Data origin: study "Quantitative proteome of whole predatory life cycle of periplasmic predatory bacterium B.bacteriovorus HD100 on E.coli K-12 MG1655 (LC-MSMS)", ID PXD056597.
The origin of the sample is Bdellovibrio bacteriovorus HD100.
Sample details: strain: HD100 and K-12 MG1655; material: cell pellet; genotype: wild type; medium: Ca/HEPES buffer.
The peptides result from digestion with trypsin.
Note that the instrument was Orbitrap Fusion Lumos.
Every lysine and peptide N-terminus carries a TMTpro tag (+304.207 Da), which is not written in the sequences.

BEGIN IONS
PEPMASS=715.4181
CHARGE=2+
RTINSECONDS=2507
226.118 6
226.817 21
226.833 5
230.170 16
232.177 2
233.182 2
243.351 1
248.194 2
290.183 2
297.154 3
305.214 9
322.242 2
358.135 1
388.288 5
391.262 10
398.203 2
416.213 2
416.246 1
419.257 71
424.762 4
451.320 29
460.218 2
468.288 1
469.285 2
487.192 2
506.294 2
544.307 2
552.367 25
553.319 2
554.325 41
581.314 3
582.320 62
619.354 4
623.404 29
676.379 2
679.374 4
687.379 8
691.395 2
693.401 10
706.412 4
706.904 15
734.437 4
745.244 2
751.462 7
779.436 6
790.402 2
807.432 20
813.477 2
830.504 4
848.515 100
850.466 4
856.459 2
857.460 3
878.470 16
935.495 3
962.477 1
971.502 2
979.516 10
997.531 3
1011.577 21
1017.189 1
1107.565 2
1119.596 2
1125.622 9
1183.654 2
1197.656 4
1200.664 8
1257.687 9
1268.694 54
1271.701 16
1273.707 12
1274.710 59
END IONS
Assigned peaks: 451.32 [y(1)+], 552.37 [y(2)+], 623.40 [y(3)+], 751.46 [y(4)+], 848.52 [y(5)+], 424.76 [y(5)++], 1011.58 [y(6)+], 506.29 [y(6)++], 419.26 [b(1)+], 582.32 [b(2)+], 679.37 [b(3)+], 807.43 [b(4)+], 878.47 [b(5)+], 979.52 [b(6)+], 734.44 [y(4)-NH3+], 830.50 [y(5)-H2O+], 416.25 [y(5)-NH3++], 790.40 [b(4)-NH3+], 391.26 [a(1)+], 554.33 [a(2)+], 779.44 [a(4)+], 706.41 [p-H2O++], 706.90 [p-NH3++], 226.12 [internal PQ], 297.15 [internal PQA], 398.20 [internal PQAT], 460.22 [internal YPQA], 305.21 [intact tag]
Candidates, best first:
1. NYPQATK [firm]
PTMs: only the fixed ones | Calculated mass: 1428.8222 Da | Share of listed intensity explained: 63% | Bond coverage: 6 of 6 | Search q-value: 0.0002 | Protein: Inosine-5'-monophosphate dehydrogenase (guaB, Q6MLD1) | Organism: Bdellovibrio bacteriovorus | Order not shown by the fragments: none